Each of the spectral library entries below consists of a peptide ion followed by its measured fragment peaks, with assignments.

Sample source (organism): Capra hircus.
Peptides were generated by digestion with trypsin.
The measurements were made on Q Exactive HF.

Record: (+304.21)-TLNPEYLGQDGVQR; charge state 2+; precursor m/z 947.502
(141.093 5%)
(141.103 5%)
(145.101 8%)
(147.109 12%)
(171.076 5%)
(175.119 26%) = y1+
(191.106 7%)
(201.182 19%)
(203.184 12%)
(219.193 9%)
(221.193 6%)
(227.103 10%) = internal PE
(286.151 15%) = y2-NH3+
(303.178 5%) = y2+
(305.209 7%)
(362.227 20%)
(388.246 38%)
(390.167 11%) = internal PEY
(406.257 32%) = b1+
(442.242 5%) = y4-NH3+
(459.268 100%) = y4+
(473.338 8%)
(491.349 7%) = a2+
(501.330 8%) = b2-H2O+
(519.340 15%) = b2+
(605.398 5%) = a3+
(615.377 5%) = b3-H2O+
(633.384 38%) = b3+
(742.350 5%) = y7-NH3+
(759.377 19%) = y7+
(859.477 10%) = b5+
(872.458 12%) = y8+
(1022.548 5%) = b6+
(1035.523 22%) = y9+
(1164.561 6%) = y10+
(1261.618 58%) = y11+
(1358.631 8%) = y12-NH3+
(1375.662 18%) = y12+
(1488.748 20%) = y13+
(1589.798 35%)
Estimated confidence: 99%

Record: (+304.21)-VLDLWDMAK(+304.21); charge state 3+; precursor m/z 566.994
(101.071 16%)
(103.956 9%)
(104.053 32%) = Imm-M
(110.072 12%)
(130.065 25%)
(147.108 18%)
(159.092 100%) = Imm-W
(171.012 8%)
(171.122 9%)
(187.621 9%)
(201.116 12%)
(201.183 9%)
(203.184 11%)
(206.971 8%)
(219.192 15%)
(227.419 24%)
(285.088 17%)
(305.210 28%) = cleaved tag
(402.834 8%)
(404.278 56%) = b1+
(418.290 25%)
(451.314 31%) = y1+
(517.360 46%) = b2+
(522.355 42%) = y2+
(632.393 86%) = b3+
(645.413 12%)
(653.384 18%) = y3+
(745.481 25%) = b4+
(766.617 12%)
(768.414 9%) = y4+
(966.989 11%)
(1046.572 13%) = b6+
Estimated confidence: 99%

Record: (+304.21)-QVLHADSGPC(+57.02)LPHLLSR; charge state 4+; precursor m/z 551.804
(101.071 8%) = Imm-Q
(110.071 100%) = Imm-H
(133.043 7%) = Imm-C(cam)
(136.076 10%)
(141.093 9%)
(145.100 10%)
(147.108 14%)
(153.108 18%)
(163.097 7%)
(163.111 29%)
(166.061 8%)
(175.118 14%) = y1+
(181.122 11%)
(189.091 11%)
(201.184 21%)
(203.184 12%)
(205.191 8%)
(209.104 9%) = internal HA
(219.193 23%)
(221.195 9%)
(227.413 13%)
(235.119 17%) = internal PH
(252.145 9%)
(305.211 14%) = cleaved tag
(313.193 12%) = y5++
(323.221 10%)
(375.235 11%) = y3+
(391.745 13%) = b4++
(433.268 42%) = b1+
(434.264 8%)
(451.317 29%)
(484.777 10%) = b6++
(488.321 23%) = y4+
(532.337 26%) = b2+
(547.799 13%) = b8-H2O++
(556.801 25%) = b8++
(625.380 14%) = y5+
(645.421 22%) = b3+
(722.431 47%) = y6+
(734.503 14%)
Estimated confidence: 99%